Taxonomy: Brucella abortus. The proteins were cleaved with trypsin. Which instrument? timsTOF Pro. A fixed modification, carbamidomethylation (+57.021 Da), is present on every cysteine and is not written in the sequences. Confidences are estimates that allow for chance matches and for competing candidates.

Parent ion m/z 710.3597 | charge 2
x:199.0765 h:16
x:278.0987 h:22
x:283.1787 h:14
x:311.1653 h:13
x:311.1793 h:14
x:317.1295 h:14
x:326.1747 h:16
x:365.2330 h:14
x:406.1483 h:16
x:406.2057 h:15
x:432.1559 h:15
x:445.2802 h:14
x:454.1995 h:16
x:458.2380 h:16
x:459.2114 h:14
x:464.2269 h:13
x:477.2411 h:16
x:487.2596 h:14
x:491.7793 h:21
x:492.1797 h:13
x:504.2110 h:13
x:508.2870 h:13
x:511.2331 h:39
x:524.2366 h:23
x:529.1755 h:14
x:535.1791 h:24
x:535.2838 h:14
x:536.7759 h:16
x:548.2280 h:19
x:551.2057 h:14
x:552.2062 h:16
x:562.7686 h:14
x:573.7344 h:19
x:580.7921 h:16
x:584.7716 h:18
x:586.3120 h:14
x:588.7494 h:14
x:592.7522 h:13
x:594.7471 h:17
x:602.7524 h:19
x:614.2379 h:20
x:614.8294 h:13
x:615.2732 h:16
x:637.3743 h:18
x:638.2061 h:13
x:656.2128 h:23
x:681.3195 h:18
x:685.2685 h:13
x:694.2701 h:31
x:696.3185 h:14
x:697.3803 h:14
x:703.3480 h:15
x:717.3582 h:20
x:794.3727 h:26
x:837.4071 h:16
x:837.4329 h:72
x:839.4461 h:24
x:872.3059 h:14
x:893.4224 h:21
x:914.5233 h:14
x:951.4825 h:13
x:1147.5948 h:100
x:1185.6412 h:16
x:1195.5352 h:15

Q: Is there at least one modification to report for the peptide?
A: The answer is no.

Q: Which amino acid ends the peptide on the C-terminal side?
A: Serine [S].

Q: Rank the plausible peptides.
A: NSAPVNPTKYLES, probability 99%

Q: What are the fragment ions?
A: 511.23 is y4, 837.43 is y7, 951.48 is y8, 1147.59 is y10, 536.78 is b10++, 1185.64 is b11

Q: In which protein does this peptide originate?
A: Peptidase, M23/M37 family (BruAb1_0900, Q57DL9), residues 415 to 427.

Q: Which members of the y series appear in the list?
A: y4, y7, y8 and y10.

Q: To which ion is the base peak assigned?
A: m/z 1147.5948 represents y10, namely the last 10 residues (PVNPTKYLES), charge 1+.